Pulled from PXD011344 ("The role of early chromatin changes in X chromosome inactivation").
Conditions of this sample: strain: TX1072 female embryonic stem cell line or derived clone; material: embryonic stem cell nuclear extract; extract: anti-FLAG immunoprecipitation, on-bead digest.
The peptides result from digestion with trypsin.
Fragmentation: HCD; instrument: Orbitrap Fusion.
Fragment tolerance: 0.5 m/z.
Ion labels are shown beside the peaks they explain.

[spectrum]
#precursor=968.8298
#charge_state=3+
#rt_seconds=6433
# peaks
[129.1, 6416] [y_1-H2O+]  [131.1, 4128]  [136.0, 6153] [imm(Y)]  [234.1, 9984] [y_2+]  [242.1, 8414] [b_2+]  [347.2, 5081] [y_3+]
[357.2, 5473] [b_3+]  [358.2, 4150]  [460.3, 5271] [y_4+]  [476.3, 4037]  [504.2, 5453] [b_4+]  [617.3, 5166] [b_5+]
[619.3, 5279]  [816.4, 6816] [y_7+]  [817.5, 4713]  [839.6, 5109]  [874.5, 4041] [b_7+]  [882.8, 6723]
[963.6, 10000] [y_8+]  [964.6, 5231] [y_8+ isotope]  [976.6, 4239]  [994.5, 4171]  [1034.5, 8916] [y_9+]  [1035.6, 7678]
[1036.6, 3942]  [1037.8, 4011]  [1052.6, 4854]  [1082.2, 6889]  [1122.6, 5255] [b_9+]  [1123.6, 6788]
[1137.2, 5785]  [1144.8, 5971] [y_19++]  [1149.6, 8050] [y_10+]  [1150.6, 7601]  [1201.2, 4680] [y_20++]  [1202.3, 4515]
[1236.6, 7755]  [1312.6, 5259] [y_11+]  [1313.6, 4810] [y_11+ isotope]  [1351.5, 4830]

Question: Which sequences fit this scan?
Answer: IQDFIKETFIQNDYDAFENLLISK (99%)

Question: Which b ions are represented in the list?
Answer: b2, b3, b4, b5, b7 and b9.

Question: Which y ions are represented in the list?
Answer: y2, y3, y4, y7, y8, y9, y10, y11, y19 and y20.

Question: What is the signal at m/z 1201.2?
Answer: It is y_20++ at m/z 1201.2: the last 20 residues (IKETFIQNDYDAFENLLISK), charge 2+.

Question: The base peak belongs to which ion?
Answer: Peak m/z 963.6 -> y_8+: the last 8 residues (FENLLISK), charge 1+.